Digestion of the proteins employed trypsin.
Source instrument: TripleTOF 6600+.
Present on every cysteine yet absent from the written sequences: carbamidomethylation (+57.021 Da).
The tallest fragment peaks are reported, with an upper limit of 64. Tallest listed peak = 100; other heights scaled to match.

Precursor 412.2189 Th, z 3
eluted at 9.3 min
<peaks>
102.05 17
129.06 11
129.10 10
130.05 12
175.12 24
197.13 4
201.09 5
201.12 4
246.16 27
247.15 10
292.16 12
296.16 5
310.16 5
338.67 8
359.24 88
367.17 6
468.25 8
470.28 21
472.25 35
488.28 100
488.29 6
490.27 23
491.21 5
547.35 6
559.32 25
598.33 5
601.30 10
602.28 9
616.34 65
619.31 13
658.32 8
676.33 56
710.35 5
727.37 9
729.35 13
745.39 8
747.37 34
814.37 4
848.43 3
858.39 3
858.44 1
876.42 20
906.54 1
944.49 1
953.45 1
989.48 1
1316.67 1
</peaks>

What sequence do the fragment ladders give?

The precursor m/z of 412.2189 at charge 3+ translates to a neutral mass of 1233.635 Da.

Beginning at water plus a proton (19.018), read the y ions from the C-terminus:
y1 175.12: +156.10 = R
y2 246.16: +71.04 = A
y3 359.24: +113.08 = L/I
y4 488.28: +129.04 = E
y5 559.32: +71.04 = A
y6 616.34: +57.02 = G
y7 745.39: +129.05 = E
Subtracting the last y ion from MH+: 489.25 = a gap that this step does not resolve

b fragments, read from the N-terminus, starting with one proton (1.007):
b2 292.16: +291.15 = a gap consistent with K + Y
b4 490.27: +198.11 = a gap consistent with P + T
b5 619.31: +129.04 = E
b6 676.33: +57.02 = G
b7 747.37: +71.04 = A
b8 876.42: +129.05 = E
The gap from the last b ion to the whole peptide (MH+, less water) is 340.21, which corresponds to a gap that this step does not resolve

That gives <gap 291.15><gap 198.11>EGAELAR; these steps do not settle the rest. Leu and Ile weigh the same, so both are written L.

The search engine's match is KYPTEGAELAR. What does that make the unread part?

Gap 291.15 -> KY (291.158)
Gap 198.11 -> PT (198.100)
Whole peptide: calculated 1233.635 Da, measured 1233.635.

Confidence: secure
Fragment annotation: 102.05 -> immonium E, 129.06 -> internal-GA, 175.12 -> y1, 246.16 -> y2, 292.16 -> b2, 310.16 -> b5^2, 338.67 -> b6^2, 359.24 -> y3, 470.28 -> y4-H2O, 472.25 -> y9^2, 488.28 -> y4, 490.27 -> b4, 491.21 -> internal-YPTE, 559.32 -> y5, 598.33 -> y6-H2O, 601.30 -> b5-H2O, 602.28 -> b5-NH3, 616.34 -> y6, 619.31 -> b5, 658.32 -> b6-H2O, 676.33 -> b6, 727.37 -> y7-H2O, 729.35 -> b7-H2O, 745.39 -> y7, 747.37 -> b7, 858.39 -> b8-H2O, 876.42 -> b8, 989.48 -> b9